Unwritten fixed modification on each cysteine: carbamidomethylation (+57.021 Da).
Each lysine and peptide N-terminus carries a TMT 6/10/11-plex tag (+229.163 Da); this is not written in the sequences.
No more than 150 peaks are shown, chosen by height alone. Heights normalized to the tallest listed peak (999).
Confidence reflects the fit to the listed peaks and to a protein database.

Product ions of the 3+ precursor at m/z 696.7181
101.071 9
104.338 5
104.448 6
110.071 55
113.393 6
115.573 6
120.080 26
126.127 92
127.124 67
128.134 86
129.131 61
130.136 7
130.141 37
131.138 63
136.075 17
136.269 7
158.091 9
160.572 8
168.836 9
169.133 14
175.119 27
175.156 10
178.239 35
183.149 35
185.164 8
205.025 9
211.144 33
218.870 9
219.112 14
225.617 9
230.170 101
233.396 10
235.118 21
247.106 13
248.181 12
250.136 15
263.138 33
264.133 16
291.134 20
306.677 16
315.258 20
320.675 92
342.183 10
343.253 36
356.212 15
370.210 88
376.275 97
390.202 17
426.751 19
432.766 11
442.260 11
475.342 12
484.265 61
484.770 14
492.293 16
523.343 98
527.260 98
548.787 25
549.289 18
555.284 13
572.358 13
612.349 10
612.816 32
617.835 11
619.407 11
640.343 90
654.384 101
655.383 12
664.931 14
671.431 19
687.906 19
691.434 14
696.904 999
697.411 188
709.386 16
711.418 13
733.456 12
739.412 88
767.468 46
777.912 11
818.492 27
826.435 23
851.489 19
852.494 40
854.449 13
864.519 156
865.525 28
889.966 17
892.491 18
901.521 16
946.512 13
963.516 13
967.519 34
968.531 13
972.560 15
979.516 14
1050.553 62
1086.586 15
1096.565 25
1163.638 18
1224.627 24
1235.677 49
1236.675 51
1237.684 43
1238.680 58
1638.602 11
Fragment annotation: y1 +K (376.275), y2 +F (523.343), y3 +M (654.384), y4 +L (767.468), y5 +P (864.519), y5²⁺ (432.766), b1 +C (390.202), b2 +H (527.260), b2²⁺ (264.133), b3 +L (640.343), b3²⁺ (320.675), b4 +V (739.412), b4²⁺ (370.210), b5 +I (852.494), b5²⁺ (426.751), b6 +D (967.519), b6²⁺ (484.265), b7 +E (1096.565), b7²⁺ (548.787), b8 +Q (1224.627), b8²⁺ (612.816), a3 (612.349), a4 (711.418), int. PL-CO (183.149), int. PL (211.144), int. PLM (342.183), imm. Q (101.071), imm. H (110.071), imm. F (120.080), tag ion (230.170), reporter (126.127), reporter (127.124), reporter (128.134), reporter (129.131), reporter (130.136), reporter (130.141), reporter (131.138), b6²⁺ 13C (484.770), b7²⁺ 13C (549.289), y3 13C (655.383), y5 13C (865.525), b6 13C (968.531)
What it could be: {"CHLVIDEQPLMFK": "99%"}
Monoisotopic mass: 2087.1313 Da
Precursor error: +0.5 ppm
Share of listed intensity explained: 47%
Cleavages seen: 12 of 12
Protein match: LIM zinc finger domain containing 2 (LIMS2, A0ABI7YP24)
Protein's organism: Felis catus
Neutral mass: 2087.132 Da
Order not fixed by the main ion series: none

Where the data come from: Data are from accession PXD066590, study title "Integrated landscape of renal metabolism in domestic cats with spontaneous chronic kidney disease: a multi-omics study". In terms of species, the sample is from Felis catus. Experimental condition: material: kidney medulla. The proteins had been digested by trypsin. Spectra were acquired on Orbitrap Fusion Lumos.